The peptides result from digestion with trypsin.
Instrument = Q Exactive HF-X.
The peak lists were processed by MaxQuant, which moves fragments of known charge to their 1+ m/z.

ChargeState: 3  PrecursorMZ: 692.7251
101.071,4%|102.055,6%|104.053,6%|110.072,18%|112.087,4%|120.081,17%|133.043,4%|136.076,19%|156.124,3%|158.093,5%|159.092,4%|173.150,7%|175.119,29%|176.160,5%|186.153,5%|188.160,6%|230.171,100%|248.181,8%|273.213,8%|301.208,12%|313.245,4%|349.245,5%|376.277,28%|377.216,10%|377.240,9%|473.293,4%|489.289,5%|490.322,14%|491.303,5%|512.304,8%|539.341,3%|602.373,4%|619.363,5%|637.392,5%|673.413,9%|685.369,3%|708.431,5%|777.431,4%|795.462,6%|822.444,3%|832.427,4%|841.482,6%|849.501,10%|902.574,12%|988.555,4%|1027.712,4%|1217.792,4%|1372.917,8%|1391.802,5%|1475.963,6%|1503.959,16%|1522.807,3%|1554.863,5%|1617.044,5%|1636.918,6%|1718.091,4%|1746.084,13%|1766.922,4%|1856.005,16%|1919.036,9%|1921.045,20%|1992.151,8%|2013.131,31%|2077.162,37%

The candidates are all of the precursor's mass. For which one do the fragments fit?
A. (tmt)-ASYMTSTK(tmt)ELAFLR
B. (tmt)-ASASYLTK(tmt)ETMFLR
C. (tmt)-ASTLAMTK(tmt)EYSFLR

C

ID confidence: 0.99
Explained peaks: [(175.119, "y1"), (685.369, "y5"), (301.208, "b1"), (489.289, "b3"), (602.373, "b4"), (673.413, "b5"), (1391.802, "b9"), (1554.863, "b10"), (158.093, "y1-NH3"), (273.213, "a1"), (102.055, "immonium E"), (104.053, "immonium M"), (112.087, "immonium R-NH3"), (120.081, "immonium F"), (136.076, "immonium Y"), (230.171, "tag ion")]